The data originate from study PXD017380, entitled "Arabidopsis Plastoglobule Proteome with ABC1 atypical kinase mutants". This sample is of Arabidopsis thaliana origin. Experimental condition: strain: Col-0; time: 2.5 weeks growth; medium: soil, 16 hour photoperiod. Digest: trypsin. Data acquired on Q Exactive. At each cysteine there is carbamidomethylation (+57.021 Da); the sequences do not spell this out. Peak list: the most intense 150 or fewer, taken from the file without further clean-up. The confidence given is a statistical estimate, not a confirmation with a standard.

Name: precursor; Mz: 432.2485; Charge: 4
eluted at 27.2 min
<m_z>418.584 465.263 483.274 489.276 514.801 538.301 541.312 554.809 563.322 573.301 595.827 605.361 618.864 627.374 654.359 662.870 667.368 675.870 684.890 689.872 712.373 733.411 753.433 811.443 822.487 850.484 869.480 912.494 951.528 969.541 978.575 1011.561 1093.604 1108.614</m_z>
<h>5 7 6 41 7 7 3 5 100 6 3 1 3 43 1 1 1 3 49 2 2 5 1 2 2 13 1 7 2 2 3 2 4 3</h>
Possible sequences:
  IFPDKPVTVRPAETR (secure)
Mods: none; Formula: C78H128N22O22; Error: +4.4 ppm; Share of listed intensity explained: 86%; Bonds covered: 8 of 14; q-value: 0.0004; Taxon: Arabidopsis thaliana; Neutral mass: 1724.965 Da; Stretches of unproven order: T8-R10, P11-R15
Interpreted peaks: 418.584 y11³⁺, 465.263 y8²⁺, 489.276 y13³⁺, 514.801 y9²⁺, 538.301 y14³⁺, 554.809 y10-NH3²⁺, 563.322 y10²⁺, 573.301 y5, 618.864 y11-NH3²⁺, 627.374 y11²⁺, 675.870 y12-H2O²⁺, 684.890 y12²⁺, 712.373 y6-NH3, 733.411 y13²⁺, 811.443 y7-NH3, 912.494 y8-NH3, 1011.561 y9-NH3, 1108.614 y10-NH3